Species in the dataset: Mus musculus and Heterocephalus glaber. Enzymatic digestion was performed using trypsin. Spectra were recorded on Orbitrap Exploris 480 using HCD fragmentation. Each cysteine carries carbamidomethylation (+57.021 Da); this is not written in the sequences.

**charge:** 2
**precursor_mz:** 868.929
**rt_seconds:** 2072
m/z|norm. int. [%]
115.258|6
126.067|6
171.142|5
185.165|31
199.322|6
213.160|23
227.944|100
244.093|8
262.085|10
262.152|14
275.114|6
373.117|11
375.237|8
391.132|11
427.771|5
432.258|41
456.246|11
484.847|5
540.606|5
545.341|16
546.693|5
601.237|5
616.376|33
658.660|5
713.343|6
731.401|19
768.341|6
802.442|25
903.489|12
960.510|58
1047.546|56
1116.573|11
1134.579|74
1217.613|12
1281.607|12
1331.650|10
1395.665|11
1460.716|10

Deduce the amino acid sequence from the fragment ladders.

Charge 2+ and m/z 868.929 put the neutral mass of the precursor at 1735.843 Da.

y series from the C-terminal end, starting value H2O + H+ (19.018):
y2 262.152: +243.134 = a gap that could be D + K, or R + S
y3 375.237: +113.085 = L/I
y4 432.258: +57.021 = G
y5 545.341: +113.083 = L/I
y6 616.376: +71.035 = A
y7 731.401: +115.025 = D
y8 802.442: +71.041 = A
y9 903.489: +101.047 = T
y10 960.510: +57.021 = G
y11 1047.546: +87.036 = S
y12 1134.579: +87.033 = S
y13 1281.607: +147.028 = M(+15.99)
y14 1395.665: +114.058 = N
End of the y ladder to MH+: 341.19 = an open gap

We read the b series from the N-terminus, starting from a proton (1.007):
b2 213.160: +212.153 = a gap that could be L/I + V
b4 456.246: +243.086 = a gap that could be D + Q, or E + N, or G + W

Between the cleavages of b 213.160 and y 1395.665, by the precursor mass: 129.03 = E

The steps fix {212.153}ENM(ox)SSGTADALGL{243.134}, where a mass stands for residues that they leave open. Any L could be I.

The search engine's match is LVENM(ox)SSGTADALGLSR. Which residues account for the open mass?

The gap of 212.153 is LV, calculated 212.152.
The gap of 243.134 is SR, calculated 243.133.
Calculated mass 1735.841 Da; observed 1735.843 Da.

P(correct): 0.99
Peak annotations:
185.17,a2
213.16,b2
244.09,internal EN
262.09,internal NM(ox)
262.15,y2
375.24,y3
432.26,y4
456.25,b4
545.34,y5
616.38,y6
713.34,b7-CH4SO
731.40,y7
802.44,y8
903.49,y9
960.51,y10
1047.55,y11
1116.57,y12-H2O
1134.58,y12
1217.61,y13-CH4SO
1281.61,y13
1331.65,y14-CH4SO
1395.67,y14